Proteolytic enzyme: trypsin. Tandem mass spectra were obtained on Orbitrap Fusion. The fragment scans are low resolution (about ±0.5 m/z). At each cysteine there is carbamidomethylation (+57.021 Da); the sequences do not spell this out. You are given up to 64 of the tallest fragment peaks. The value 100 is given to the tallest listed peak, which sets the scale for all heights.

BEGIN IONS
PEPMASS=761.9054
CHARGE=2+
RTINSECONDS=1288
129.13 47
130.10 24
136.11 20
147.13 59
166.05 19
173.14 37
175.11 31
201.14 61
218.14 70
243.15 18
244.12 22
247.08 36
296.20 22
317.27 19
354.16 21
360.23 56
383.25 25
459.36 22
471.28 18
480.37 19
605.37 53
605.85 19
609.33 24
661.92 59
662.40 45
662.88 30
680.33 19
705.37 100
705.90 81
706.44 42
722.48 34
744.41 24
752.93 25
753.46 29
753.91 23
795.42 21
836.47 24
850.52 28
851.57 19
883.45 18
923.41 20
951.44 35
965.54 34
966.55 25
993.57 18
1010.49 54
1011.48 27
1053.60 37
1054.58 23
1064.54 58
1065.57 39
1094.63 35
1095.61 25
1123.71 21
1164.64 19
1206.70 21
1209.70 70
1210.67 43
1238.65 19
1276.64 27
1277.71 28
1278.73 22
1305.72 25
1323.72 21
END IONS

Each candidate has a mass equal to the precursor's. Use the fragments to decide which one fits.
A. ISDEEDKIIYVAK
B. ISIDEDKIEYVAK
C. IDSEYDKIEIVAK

B
Matches (b and y ions) = 11 for A, 16 for B and 7 for C.

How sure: 99%
Ion assignments:
  147.13 y1
  218.14 y2
  317.27 y3
  480.37 y4
  609.33 y5
  722.48 y6
  850.52 y7
  965.54 y8
  1094.63 y9
  1209.70 y10
  605.37 y10^2+
  661.92 y11^2+
  201.14 b2
  1206.70 b10
  1305.72 b11
  129.13 y1-H2O
  296.20 b3-H2O
  173.14 a2
  1277.71 a11
  705.37 y12^2+ or y6-NH3
  752.93 parent-H2O^2+
  136.11 Y immonium
  851.57 y7 isotope
  966.55 y8 isotope
  1095.61 y9 isotope
  1210.67 y10 isotope